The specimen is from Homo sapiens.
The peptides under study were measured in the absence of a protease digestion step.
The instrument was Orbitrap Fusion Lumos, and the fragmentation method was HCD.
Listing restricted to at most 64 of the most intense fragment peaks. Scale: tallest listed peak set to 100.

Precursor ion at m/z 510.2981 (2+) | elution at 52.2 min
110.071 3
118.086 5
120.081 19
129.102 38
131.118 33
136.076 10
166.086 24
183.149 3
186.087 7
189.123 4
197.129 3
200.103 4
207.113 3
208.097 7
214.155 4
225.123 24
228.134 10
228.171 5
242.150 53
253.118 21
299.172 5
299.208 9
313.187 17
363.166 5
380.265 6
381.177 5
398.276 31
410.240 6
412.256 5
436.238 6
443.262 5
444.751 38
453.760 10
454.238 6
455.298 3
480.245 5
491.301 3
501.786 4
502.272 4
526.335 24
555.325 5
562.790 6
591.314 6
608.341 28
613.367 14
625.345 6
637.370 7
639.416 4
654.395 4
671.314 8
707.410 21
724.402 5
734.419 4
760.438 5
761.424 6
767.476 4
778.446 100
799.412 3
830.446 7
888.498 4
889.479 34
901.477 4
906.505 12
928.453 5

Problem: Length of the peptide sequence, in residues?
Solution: 9 residues long.

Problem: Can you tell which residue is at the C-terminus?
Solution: Phenylalanine, written F.

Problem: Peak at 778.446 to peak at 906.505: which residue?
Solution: Gap: 128.059 | Match: glutamine (Q) | Residue mass: 128.059

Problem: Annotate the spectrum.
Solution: [(166.09, "y1 +F"), (253.12, "y2 +S"), (381.18, "y3 +Q"), (480.25, "y4 +V"), (608.34, "y5 +K"), (707.41, "y6 +V"), (778.45, "y7 +A"), (906.51, "y8 +Q"), (453.76, "y8++"), (242.15, "b2 +IQ"), (313.19, "b3 +A"), (412.26, "b4 +V"), (639.42, "b6 +KV"), (767.48, "b7 +Q"), (363.17, "y3-H2O"), (591.31, "y5-NH3"), (760.44, "y7-H2O"), (761.42, "y7-NH3"), (888.50, "y8-H2O"), (889.48, "y8-NH3"), (444.75, "y8-H2O++"), (225.12, "b2-NH3"), (214.16, "a2"), (501.79, "parent-NH3++"), (200.10, "internal-QA"), (228.13, "internal-VQ"), (228.17, "internal-VK"), (299.17, "internal-QAV"), (299.21, "internal-AVK"), (398.28, "internal-AVKV"), (443.26, "internal-KVQS"), (455.30, "internal-VKVQ"), (120.08, "immonium F")]

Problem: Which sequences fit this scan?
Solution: IQAVKVQSF
ID confidence: confident

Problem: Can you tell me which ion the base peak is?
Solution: The m/z 778.446 peak is y7, meaning the last 7 residues (AVKVQSF), charge 1+.

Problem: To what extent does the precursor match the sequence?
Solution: The deviation from the calculated m/z of 510.2978 is +0.5 ppm.